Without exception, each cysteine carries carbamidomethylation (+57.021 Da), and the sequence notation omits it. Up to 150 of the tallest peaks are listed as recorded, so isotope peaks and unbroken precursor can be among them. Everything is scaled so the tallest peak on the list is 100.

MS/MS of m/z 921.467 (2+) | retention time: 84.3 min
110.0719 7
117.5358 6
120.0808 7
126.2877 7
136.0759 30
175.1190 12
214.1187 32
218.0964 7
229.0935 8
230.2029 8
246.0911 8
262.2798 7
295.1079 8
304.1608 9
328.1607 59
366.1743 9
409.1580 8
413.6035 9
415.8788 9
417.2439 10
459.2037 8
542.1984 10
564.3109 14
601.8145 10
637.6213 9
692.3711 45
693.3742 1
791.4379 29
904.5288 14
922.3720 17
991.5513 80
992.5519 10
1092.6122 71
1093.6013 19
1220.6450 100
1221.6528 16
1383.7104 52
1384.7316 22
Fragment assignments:
1220.6450 y10
991.5513 y8
1092.6122 y9
328.1607 b3
1383.7104 y11
692.3711 y5
214.1187 b2
136.0759 immonium Y
791.4379 y6
1221.6528 y10 isotope
564.3109 y4
904.5288 y7
175.1190 y1
417.2439 y3
992.5519 y8 isotope
304.1608 y2
246.0911 internal-NM
229.0935 internal-NN
459.2037 b4
295.1079 internal-MY
120.0808 immonium F
218.0964 internal-NM-CO
693.3742 y5 isotope
Hits:
- VNNMYQTSLVQFLER, probability 0.99
Modified residues: none
Share of listed intensity explained: 80%
Cleavages seen: 13 of 14
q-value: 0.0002
Protein: Male fertility factor kl3 (kl-3, A8Y5B7)
Organism: Drosophila melanogaster
Order not shown by the fragments: V1-N2

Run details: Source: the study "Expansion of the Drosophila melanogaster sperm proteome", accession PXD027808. Sampled organism(s): Drosophila melanogaster. Experimental condition: strain: w1118; material: sperm from seminal vesicles; time: 7 days old; medium: cornmeal medium. Proteolysis was carried out with trypsin. The mass spectrometer used for acquisition was Q Exactive.